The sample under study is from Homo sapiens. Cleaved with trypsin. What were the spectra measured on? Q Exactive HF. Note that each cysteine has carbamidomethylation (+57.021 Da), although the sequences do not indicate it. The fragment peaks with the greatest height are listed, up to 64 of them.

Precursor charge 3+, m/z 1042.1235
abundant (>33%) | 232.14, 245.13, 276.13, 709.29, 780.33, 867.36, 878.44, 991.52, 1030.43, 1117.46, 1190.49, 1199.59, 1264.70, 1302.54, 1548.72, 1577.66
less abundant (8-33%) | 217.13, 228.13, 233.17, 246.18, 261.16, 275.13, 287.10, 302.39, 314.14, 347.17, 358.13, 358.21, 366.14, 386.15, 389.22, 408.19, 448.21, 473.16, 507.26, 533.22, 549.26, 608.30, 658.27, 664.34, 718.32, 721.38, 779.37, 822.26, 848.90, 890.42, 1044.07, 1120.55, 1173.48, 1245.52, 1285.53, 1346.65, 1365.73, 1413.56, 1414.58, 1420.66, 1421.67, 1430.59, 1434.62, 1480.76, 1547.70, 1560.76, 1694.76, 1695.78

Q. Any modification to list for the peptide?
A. No.

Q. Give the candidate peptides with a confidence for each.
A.
1. DGNADGKPCQFPFIFQGQSYSACTTDGR (very high, 99%)

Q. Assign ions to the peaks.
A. 217.13 int FP-CO, 232.14 y_2+, 245.13 int FP, 261.16 int FI, 275.13 y_5++, 276.13 int QF, 287.10 b_3+, 314.14 int QGQ, 347.17 y_3+, 358.13 b_4+, 358.21 int PFI, 386.15 int PCQ, 448.21 y_4+, 473.16 b_5+, 533.22 int PCQF, 549.26 y_5+, 658.27 b_7+, 709.29 y_6+, 780.33 y_7+, 867.36 y_8+, 1030.43 y_9+, 1117.46 y_10+, 1190.49 b_11+, 1245.52 y_11+, 1285.53 y_12-NH3+, 1302.54 y_12+, 1413.56 y_13-NH3+, 1430.59 y_13+, 1434.62 b_13+, 1547.70 b_14+, 1548.72 b_14+ iso1, 1577.66 y_14+, 1694.76 b_15+

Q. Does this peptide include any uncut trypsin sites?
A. No.

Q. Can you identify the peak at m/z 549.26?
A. The peak at m/z 549.26 is the ion y_5+, which here means the last 5 residues (TTDGR), charge 1+.

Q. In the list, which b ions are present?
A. b3, b4, b5, b7, b11, b13, b14 and b15.

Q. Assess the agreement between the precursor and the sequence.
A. theoretical_mz=1042.1223; error=+1.1 ppm.